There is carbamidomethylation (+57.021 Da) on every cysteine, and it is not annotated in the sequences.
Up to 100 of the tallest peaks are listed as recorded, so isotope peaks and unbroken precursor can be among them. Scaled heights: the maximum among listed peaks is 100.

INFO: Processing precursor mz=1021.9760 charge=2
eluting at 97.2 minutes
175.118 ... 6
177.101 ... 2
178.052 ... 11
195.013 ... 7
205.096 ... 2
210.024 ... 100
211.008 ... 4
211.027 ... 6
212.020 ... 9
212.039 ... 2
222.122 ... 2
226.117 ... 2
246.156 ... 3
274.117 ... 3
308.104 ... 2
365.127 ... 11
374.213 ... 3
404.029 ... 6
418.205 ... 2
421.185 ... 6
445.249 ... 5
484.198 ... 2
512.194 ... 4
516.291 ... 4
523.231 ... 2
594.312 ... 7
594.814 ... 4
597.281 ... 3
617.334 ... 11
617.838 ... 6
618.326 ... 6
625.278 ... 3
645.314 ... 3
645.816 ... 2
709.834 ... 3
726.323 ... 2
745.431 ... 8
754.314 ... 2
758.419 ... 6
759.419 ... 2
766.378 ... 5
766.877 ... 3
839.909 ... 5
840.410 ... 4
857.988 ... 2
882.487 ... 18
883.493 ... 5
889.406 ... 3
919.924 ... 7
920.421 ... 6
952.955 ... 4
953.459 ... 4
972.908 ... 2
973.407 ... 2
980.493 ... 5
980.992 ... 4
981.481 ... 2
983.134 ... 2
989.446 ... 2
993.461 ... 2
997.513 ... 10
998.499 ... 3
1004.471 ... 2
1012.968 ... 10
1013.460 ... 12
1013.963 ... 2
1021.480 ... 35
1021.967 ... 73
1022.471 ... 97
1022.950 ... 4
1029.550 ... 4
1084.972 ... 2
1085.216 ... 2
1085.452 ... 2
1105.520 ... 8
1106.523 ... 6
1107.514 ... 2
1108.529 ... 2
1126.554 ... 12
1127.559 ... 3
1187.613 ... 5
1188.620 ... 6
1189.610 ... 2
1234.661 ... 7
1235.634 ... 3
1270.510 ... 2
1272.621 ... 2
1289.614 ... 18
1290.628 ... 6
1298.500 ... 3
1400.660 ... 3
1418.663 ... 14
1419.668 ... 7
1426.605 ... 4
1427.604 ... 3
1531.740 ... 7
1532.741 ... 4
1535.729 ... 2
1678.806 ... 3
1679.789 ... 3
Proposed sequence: GFCFLEYEDHKTAAQAR
Reliability: very high, 99%
Formula: C90H131N25O28S | Calculated monoisotopic mass: 2041.9316 Da | Explained intensity: 56% | Neutral mass: 2041.937 Da | Order taken from the database: none
Peak identities: [(1022.47, "prec^2 13C"), (1021.97, "prec^2"), (882.49, "y8"), (1289.61, "y11"), (1418.66, "y12"), (1126.55, "y10"), (617.33, "y6"), (365.13, "b3"), (1012.97, "prec-18^2"), (997.51, "y9"), (745.43, "y7"), (1419.67, "y12 13C"), (919.92, "y15^2"), (1531.74, "y13"), (1290.63, "y11 13C"), (421.19, "int(CFL)"), (175.12, "y1"), (920.42, "y15^2 13C"), (766.38, "y13^2"), (883.49, "y8 13C"), (445.25, "y4"), (980.49, "y9-17"), (839.91, "y14^2"), (516.29, "y5"), (840.41, "y14^2 13C"), (512.19, "b4"), (1426.61, "b11"), (1532.74, "y13 13C"), (374.21, "y3"), (597.28, "a5"), (625.28, "b5"), (1127.56, "y10 13C"), (1678.81, "y14"), (645.31, "y11^2"), (1400.66, "y12-18"), (1298.50, "b10"), (766.88, "y13^2 13C"), (709.83, "y12^2"), (246.16, "y2"), (1427.60, "b11 13C"), (754.31, "b6"), (484.20, "a4"), (993.46, "y16^2"), (1270.51, "a10"), (645.82, "y11^2 13C"), (308.10, "int(FC)"), (726.32, "a6"), (177.10, "a2"), (205.10, "b2")]

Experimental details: Organisms in this study: Homo sapiens and Mus musculus. The proteins underwent trypsin digestion. MS/MS acquired on Q Exactive.